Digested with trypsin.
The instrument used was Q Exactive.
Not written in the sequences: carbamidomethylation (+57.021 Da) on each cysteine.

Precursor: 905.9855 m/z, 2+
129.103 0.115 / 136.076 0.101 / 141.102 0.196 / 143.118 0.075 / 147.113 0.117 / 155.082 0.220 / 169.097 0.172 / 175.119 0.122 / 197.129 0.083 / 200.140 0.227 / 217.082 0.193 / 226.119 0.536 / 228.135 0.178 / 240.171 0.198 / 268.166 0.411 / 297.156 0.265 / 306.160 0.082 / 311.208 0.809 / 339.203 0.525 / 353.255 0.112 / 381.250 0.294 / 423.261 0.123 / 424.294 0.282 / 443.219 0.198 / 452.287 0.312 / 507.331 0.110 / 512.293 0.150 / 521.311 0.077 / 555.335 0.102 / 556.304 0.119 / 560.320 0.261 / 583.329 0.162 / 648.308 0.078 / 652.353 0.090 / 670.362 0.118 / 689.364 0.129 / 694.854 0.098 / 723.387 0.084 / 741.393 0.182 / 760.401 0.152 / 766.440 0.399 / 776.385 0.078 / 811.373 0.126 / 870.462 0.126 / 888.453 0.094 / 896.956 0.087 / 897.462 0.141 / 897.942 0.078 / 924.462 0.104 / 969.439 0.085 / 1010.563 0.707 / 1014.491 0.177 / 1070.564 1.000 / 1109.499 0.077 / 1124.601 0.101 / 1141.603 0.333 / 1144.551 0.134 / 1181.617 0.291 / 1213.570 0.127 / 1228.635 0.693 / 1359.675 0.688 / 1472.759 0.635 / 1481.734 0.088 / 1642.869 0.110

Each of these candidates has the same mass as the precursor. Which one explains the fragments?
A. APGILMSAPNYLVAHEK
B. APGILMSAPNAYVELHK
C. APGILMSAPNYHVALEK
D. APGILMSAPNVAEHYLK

D; APGILMSAPNVAEHYLK. In terms of matched b and y ions, the counts are 15 for A, 15 for B, 15 for C and 21 for D.

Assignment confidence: 0.90
Fragment annotation: {"129.103": "y1-H2O", "136.076": "Imm-Y", "141.102": "a2", "147.113": "y1", "155.082": "int(PG)", "169.097": "b2", "226.119": "b3", "268.166": "int(PGI)", "311.208": "a4", "339.203": "b4", "381.250": "int(PGIL)", "423.261": "y3", "424.294": "a5", "452.287": "b5", "512.293": "int(PGILM)", "555.335": "a6", "560.320": "y4", "583.329": "b6", "648.308": "int(PNVAEH)", "652.353": "b7-H2O", "670.362": "b7", "689.364": "y5", "694.854": "b14 2+", "723.387": "b8-H2O", "741.393": "b8", "760.401": "y6", "776.385": "b15 2+", "870.462": "y16 2+", "897.462": "prec-NH3 2+", "1070.564": "y9", "1141.603": "y10", "1228.635": "y11", "1359.675": "y12", "1472.759": "y13", "1642.869": "y15"}